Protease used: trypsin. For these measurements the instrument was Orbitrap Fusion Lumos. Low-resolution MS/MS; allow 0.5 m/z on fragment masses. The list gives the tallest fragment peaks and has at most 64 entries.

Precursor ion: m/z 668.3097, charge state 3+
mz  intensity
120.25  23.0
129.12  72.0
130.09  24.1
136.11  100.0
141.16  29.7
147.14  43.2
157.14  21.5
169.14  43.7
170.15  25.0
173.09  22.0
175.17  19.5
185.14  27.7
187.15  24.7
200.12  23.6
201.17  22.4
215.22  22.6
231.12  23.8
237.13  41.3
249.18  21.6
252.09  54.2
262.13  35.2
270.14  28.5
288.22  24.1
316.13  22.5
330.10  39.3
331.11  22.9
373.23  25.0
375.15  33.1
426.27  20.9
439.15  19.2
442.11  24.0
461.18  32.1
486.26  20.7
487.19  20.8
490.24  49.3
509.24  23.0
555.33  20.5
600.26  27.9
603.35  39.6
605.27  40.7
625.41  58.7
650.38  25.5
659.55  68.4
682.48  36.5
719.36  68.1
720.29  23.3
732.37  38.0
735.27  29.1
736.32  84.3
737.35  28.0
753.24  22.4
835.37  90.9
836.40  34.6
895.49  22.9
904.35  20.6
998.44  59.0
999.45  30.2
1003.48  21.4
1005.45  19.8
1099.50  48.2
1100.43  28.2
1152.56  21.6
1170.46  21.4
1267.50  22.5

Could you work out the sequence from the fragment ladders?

With a charge of 3+, the precursor at m/z 668.3097 amounts to 2001.907 Da as a neutral molecule.

Reading the y ions from the C-terminus, with water plus a proton (19.018) as the start:
y1 147.14: +128.12 = K/Q
y2 262.13: +114.99 = D
y3 375.15: +113.02 = L/I
y4 490.24: +115.09 = D
y5 603.35: +113.11 = L/I
y6 732.37: +129.02 = E
y7 835.37: +103.00 = C
y8 998.44: +163.07 = Y
y9 1099.50: +101.06 = T
y10 1170.46: +70.96 = A
y11 1267.50: +97.04 = P
From the final y ion to the whole peptide (MH+): 735.41 = an unresolved gap

Beginning at a proton (1.007), read the b ions from the N-terminus:
b? 605.27: +604.26 = an unresolved gap
b? 736.32: +131.05 = M
b? 904.35: +168.03 = maybe A + P; order not shown
b? 1005.45: +101.10 = T

What the steps support is [604.26 Da]MPATYCELDLD(K/Q); they leave the rest open. Any L could be I.

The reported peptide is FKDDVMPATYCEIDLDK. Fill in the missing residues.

FKDDV accounts for the 604.26 gap (calc. 604.286).
Total: 2001.906 Da calculated, 2001.907 Da from the precursor.

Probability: 0.99
Peak labels:
| m/z | ion |
|---|---|
| 129.12 | y(1)-H2O |
| 136.11 | imm Y |
| 147.14 | y(1) |
| 262.13 | y(2) |
| 373.23 | b(3)-H2O |
| 375.15 | y(3) |
| 490.24 | y(4) |
| 603.35 | y(5) |
| 605.27 | b(5) |
| 732.37 | y(6) |
| 736.32 | b(6) |
| 737.35 | b(6) 13C |
| 835.37 | y(7) |
| 836.40 | y(7) 13C |
| 904.35 | b(8) |
| 998.44 | y(8) |
| 999.45 | y(8) 13C |
| 1005.45 | b(9) |
| 1099.50 | y(9) |
| 1100.43 | y(9) 13C |
| 1152.56 | y(10)-H2O |
| 1170.46 | y(10) |
| 1267.50 | y(11) |